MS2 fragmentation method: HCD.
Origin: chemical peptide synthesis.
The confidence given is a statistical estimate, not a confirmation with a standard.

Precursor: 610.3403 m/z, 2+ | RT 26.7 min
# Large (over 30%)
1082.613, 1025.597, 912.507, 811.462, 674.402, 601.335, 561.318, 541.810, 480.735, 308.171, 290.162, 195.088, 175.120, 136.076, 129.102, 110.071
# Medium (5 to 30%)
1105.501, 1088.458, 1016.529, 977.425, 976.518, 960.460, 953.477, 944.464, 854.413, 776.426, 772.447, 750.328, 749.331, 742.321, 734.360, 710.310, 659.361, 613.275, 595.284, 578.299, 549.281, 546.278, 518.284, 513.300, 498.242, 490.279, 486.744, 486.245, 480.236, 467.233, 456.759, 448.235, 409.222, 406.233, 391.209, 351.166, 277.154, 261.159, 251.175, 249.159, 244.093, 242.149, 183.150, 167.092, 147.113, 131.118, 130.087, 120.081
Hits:
1. HGITHIIC(cam)IR	99%
Modified residues: carbamidomethylation on C8
Share of listed intensity explained: 59%
Bonds covered: 8 of 9
Neutral mass: 1218.666 Da
Order not fixed by the main ion series: C8-I9
Interpreted peaks: 110.071 -> imm H, 167.092 -> a2, 175.120 -> y1, 195.088 -> b2, 290.162 -> b3-18, 308.171 -> b3, 391.209 -> b4-18, 406.233 -> y6(2+), 409.222 -> b4, 448.235 -> y3, 456.759 -> y7(2+), 513.300 -> y8(2+), 518.284 -> a5, 541.810 -> y9(2+), 546.278 -> b5, 561.318 -> y4, 601.335 -> precursor-18(2+), 659.361 -> b6, 674.402 -> y5, 772.447 -> b7, 811.462 -> y6, 912.507 -> y7, 1025.597 -> y8, 1082.613 -> y9